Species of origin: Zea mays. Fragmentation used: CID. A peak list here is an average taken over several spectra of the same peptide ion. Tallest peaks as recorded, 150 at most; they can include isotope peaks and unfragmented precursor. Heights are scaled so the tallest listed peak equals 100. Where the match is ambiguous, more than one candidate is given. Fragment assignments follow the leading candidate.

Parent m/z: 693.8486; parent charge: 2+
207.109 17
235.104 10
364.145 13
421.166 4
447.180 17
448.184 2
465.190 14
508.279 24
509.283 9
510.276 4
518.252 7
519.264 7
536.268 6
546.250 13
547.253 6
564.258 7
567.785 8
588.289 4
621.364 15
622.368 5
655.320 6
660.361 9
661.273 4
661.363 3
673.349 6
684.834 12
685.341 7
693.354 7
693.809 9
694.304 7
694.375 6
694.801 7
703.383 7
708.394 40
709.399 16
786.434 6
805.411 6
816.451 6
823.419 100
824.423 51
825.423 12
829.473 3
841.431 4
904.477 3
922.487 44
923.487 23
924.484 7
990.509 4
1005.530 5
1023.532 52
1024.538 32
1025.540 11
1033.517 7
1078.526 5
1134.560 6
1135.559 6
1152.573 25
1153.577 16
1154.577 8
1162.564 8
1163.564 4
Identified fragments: {"508.279": "y4", "621.364": "y5 +L", "708.394": "y6 +S", "823.419": "y7 +D", "922.487": "y8 +V", "1023.532": "y9 +T", "1152.573": "y10 +E", "235.104": "b2 +SF", "364.145": "b3 +E", "465.190": "b4 +T", "564.258": "b5 +V", "805.411": "y7-H2O", "904.477": "y8-H2O", "1005.530": "y9-H2O", "1134.560": "y10-H2O", "567.785": "y10-H2O++", "447.180": "b4-H2O", "546.250": "b5-H2O", "661.273": "b6-H2O", "207.109": "a2", "536.268": "a5", "684.834": "prec-H2O++", "448.184": "b4-H2O iso1", "509.283": "y4 iso1", "547.253": "b5-H2O iso1", "622.368": "y5 iso1", "685.341": "prec-H2O++ iso1", "709.399": "y6 iso1", "824.423": "y7 iso1", "825.423": "y7 iso2", "923.487": "y8 iso1", "924.484": "y8 iso2", "1024.538": "y9 iso1", "1025.540": "y9 iso2", "1135.559": "y10-H2O iso1", "1153.577": "y10 iso1", "1154.577": "y10 iso2"}
Ranking:
  SFETVDSLSVFR - firm
PTMs: none; Intensity explained: 82%; Bond coverage: 7 of 11